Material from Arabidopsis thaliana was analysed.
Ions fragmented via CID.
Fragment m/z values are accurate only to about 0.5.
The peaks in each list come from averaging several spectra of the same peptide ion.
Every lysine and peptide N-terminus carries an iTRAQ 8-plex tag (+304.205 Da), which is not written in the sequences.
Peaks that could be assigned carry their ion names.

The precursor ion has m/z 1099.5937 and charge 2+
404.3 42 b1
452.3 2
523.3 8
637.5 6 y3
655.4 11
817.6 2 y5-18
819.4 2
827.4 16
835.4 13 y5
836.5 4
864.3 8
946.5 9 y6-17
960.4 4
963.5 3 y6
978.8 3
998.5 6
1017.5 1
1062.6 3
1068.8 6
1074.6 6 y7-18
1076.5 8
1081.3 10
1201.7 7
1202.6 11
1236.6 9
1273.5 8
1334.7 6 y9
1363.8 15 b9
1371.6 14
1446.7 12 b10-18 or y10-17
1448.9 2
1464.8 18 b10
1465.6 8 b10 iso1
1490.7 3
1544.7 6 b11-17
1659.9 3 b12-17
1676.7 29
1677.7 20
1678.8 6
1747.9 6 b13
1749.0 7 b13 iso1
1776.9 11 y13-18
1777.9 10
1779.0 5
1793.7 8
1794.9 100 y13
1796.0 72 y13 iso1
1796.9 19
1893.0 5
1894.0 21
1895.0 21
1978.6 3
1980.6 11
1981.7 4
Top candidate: VPSFEELEQTPDAK
Confidence in the match: firm, 99%
Modifications: only the fixed ones | Monoisotopic mass: 2197.1728 Da | Source protein: Phosphoserine aminotransferase 1, chloroplastic (PSAT1, Q96255) | Taxon: Arabidopsis thaliana | Residues the ladder does not order: P2-E5, E6-E8, D12-A13